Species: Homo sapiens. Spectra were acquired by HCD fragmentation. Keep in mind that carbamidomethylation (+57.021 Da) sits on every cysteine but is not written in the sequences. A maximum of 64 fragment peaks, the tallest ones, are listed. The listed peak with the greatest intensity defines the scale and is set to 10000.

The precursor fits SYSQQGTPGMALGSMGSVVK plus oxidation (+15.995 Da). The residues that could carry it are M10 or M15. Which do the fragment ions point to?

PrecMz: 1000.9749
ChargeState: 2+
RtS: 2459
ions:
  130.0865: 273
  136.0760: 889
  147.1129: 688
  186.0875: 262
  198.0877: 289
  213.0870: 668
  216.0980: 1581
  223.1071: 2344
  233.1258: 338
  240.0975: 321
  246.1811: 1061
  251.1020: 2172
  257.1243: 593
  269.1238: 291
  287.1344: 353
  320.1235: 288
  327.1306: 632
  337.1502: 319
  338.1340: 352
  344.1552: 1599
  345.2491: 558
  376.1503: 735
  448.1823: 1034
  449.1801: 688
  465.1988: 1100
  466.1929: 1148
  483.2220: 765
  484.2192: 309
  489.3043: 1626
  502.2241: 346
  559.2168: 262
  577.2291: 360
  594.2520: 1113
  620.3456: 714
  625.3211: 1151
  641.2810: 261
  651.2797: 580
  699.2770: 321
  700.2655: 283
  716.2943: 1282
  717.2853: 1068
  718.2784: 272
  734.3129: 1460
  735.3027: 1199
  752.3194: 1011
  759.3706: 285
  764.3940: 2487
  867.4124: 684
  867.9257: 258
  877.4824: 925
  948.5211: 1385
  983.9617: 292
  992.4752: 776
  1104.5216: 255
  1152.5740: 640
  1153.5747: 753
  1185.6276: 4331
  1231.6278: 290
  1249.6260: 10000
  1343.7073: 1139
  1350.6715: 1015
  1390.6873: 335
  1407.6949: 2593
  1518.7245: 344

Checked against y8+ at 764.3940, y9+ at 877.4824 and y10+ at 948.5211: M10 fits, no fit for M15. The location is M10: SYSQQGTPGM[+15.9949]ALGSMGSVVK.

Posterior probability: 0.99
Assigned peaks: [(130.0865, "y1-NH3+"), (136.0760, "Imm-Y"), (147.1129, "y1+"), (186.0875, "int(QG)"), (198.0877, "int(SQ-H2O)"), (216.0980, "int(SQ)"), (223.1071, "a2+"), (246.1811, "y2+"), (251.1020, "b2+"), (257.1243, "int(QQ)"), (269.1238, "int(QGT-H2O)"), (287.1344, "int(QGT)"), (320.1235, "b3-H2O+"), (338.1340, "b3+"), (344.1552, "int(SQQ)"), (345.2491, "y3+"), (448.1823, "b4-H2O+"), (466.1929, "b4+"), (489.3043, "y5+"), (577.2291, "b5-NH3+"), (594.2520, "b5+"), (620.3456, "y6+"), (625.3211, "y13++"), (651.2797, "b6+"), (734.3129, "b7-H2O+"), (752.3194, "b7+"), (759.3706, "y16-H2O++"), (764.3940, "y8+"), (867.4124, "y18-NH3++"), (877.4824, "y9+"), (948.5211, "y10+"), (1152.5740, "y12+"), (1153.5747, "y12+ isotope"), (1185.6276, "y13-CH4SO+"), (1231.6278, "y13-H2O+"), (1249.6260, "y13+"), (1350.6715, "y14+"), (1407.6949, "y15+"), (1518.7245, "y16-NH3+")]